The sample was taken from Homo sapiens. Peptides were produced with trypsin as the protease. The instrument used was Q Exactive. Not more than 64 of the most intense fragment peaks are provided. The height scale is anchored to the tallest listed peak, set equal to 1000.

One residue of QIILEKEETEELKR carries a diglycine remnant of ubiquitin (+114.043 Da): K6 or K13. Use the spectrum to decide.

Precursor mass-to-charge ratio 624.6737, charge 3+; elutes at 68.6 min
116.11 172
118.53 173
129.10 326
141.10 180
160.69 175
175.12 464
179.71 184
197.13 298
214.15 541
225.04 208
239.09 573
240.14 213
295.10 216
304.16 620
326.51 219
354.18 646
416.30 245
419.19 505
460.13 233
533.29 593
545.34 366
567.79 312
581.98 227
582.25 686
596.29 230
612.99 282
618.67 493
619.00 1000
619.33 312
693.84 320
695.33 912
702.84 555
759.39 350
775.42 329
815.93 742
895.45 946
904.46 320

The answer is K6, corresponding to QIILEK(gg)EETEELKR. For y4 at 545.34, y6 at 775.42 and y7 at 904.46, K6 gives a match and placement on K13 gives none.

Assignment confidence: near certain, 99%
Fragment assignments: y1 = 175.12 | y3 = 416.30 | y4 = 545.34 | y6 = 775.42 | y7 = 904.46 | y10++ = 702.84 | y11++ = 759.39 | y12++ = 815.93 | y13+++ = 581.98 | y10-H2O++ = 693.84 | a2 = 214.15 | parent-H2O+++ = 618.67 | parent-NH3+++ = 619.00